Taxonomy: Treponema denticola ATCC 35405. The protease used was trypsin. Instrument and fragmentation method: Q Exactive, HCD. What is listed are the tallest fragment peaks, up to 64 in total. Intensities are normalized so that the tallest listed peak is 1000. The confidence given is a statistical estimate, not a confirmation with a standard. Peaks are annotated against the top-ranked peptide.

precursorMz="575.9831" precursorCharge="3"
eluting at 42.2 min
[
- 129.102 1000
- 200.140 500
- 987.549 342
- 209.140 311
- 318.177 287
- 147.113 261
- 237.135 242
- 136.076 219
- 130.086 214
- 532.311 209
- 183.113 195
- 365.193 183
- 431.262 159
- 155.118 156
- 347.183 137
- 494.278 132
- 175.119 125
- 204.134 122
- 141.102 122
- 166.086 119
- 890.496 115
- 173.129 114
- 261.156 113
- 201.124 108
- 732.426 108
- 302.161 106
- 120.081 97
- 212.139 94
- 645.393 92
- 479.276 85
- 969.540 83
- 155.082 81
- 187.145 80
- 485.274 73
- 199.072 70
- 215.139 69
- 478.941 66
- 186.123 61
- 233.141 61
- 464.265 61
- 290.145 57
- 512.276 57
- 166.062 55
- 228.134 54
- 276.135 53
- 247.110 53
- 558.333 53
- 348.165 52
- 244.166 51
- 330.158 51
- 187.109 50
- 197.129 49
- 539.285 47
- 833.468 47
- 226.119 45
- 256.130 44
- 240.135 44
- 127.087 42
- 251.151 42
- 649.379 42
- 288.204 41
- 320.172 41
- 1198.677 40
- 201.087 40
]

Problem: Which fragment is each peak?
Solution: 147.113 y1; 204.134 y2; 261.156 y3; 318.177 y4; 431.262 y5; 532.311 y6; 645.393 y7; 732.426 y8; 833.468 y9; 890.496 y10; 987.549 y11; 494.278 y11^2+; 228.134 b2; 365.193 b3; 464.265 b4; 129.102 y1-H2O; 130.086 y1-NH3; 186.123 y2-H2O; 187.109 y2-NH3; 969.540 y11-H2O; 485.274 y11-H2O^2+; 1198.677 y13-CH4SO; 347.183 b3-H2O; 348.165 b3-NH3; 200.140 a2; 127.087 internal PG-CO; 155.082 internal PG; 173.129 internal SL-CO; 183.113 internal SL-H2O; 187.145 internal LT-CO; 197.129 internal LT-H2O; 201.124 internal SL; 209.140 internal HV-CO; 215.139 internal LT; 237.135 internal HV; 247.110 internal VM(ox); 251.151 internal IH; 256.130 internal PGT

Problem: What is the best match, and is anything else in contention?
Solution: NIHVM(ox)KPGTSLTLGGGK, secure